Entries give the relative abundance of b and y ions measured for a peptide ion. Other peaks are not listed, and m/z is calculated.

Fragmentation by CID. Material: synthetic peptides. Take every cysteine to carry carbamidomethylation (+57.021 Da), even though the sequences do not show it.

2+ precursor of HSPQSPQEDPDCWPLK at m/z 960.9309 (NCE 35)
m/z 357.250, Int. 8 (y3)
m/z 450.210, Int. 1 (b4)
m/z 537.242, Int. 4 (b5)
m/z 543.329, Int. 3 (y4)
m/z 689.770, Int. 2 (b12(2+))
m/z 703.360, Int. 31 (y5)
m/z 736.330, Int. 3 (y12(2+))
m/z 762.353, Int. 3 (b7)
m/z 782.810, Int. 2 (b13(2+))
m/z 800.359, Int. 4 (y13(2+))
m/z 831.336, Int. 6 (b14(2+))
m/z 848.885, Int. 65 (y14(2+))
m/z 887.878, Int. 5 (b15(2+))
m/z 891.396, Int. 6 (b8)
m/z 892.401, Int. 23 (y15(2+))
m/z 915.439, Int. 100 (y7)
m/z 1006.422, Int. 57 (b9)
m/z 1030.466, Int. 11 (y8)
m/z 1159.509, Int. 2 (y9)
m/z 1218.502, Int. 22 (b11)
m/z 1378.533, Int. 2 (b12)
m/z 1384.620, Int. 26 (y11)
m/z 1471.652, Int. 12 (y12)
m/z 1564.612, Int. 13 (b13)
m/z 1696.764, Int. 27 (y14)

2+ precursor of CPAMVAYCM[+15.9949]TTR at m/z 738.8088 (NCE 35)
m/z 258.091, Int. 2 (b2)
m/z 276.167, Int. 4 (y2)
m/z 329.128, Int. 24 (b3)
m/z 377.214, Int. 3 (y3)
m/z 424.175, Int. 1 (y6(2+))
m/z 460.168, Int. 22 (b4)
m/z 509.228, Int. 3 (y8(2+))
m/z 524.250, Int. 6 (y4)
m/z 559.237, Int. 33 (b5)
m/z 574.748, Int. 2 (y9(2+))
m/z 610.267, Int. 5 (y10(2+))
m/z 630.274, Int. 24 (b6)
m/z 658.793, Int. 6 (y11(2+))
m/z 684.280, Int. 36 (y5)
m/z 793.337, Int. 11 (b7)
m/z 847.344, Int. 51 (y6)
m/z 918.381, Int. 100 (y7)
m/z 953.368, Int. 9 (b8)
m/z 1017.449, Int. 64 (y8)
m/z 1100.403, Int. 2 (b9)
m/z 1148.490, Int. 24 (y9)
m/z 1201.451, Int. 3 (b10)
m/z 1219.527, Int. 9 (y10)
m/z 1302.499, Int. 2 (b11)

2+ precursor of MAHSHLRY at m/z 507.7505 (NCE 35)
m/z 182.081, Int. 5 (y1)
m/z 338.182, Int. 8 (y2)
m/z 339.163, Int. 2 (b6(2+))
m/z 340.144, Int. 11 (b3)
m/z 406.712, Int. 100 (y6(2+))
m/z 417.214, Int. 27 (b7(2+))
m/z 427.176, Int. 10 (b4)
m/z 442.230, Int. 10 (y7(2+))
m/z 451.266, Int. 10 (y3)
m/z 564.235, Int. 3 (b5)
m/z 588.325, Int. 17 (y4)
m/z 675.357, Int. 34 (y5)
m/z 677.319, Int. 4 (b6)
m/z 812.416, Int. 5 (y6)
m/z 833.420, Int. 4 (b7)
m/z 883.453, Int. 2 (y7)

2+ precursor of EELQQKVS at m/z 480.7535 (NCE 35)
m/z 205.118, Int. 5 (y2)
m/z 231.140, Int. 1 (y4(2+))
m/z 259.092, Int. 5 (b2)
m/z 295.169, Int. 2 (y5(2+))
m/z 333.213, Int. 17 (y3)
m/z 351.711, Int. 7 (y6(2+))
m/z 372.177, Int. 4 (b3)
m/z 378.698, Int. 10 (b6(2+))
m/z 416.232, Int. 3 (y7(2+))
m/z 428.232, Int. 100 (b7(2+))
m/z 461.272, Int. 21 (y4)
m/z 500.235, Int. 2 (b4)
m/z 589.330, Int. 9 (y5)
m/z 628.294, Int. 4 (b5)
m/z 702.414, Int. 9 (y6)
m/z 756.389, Int. 17 (b6)
m/z 831.457, Int. 1 (y7)
m/z 855.457, Int. 7 (b7)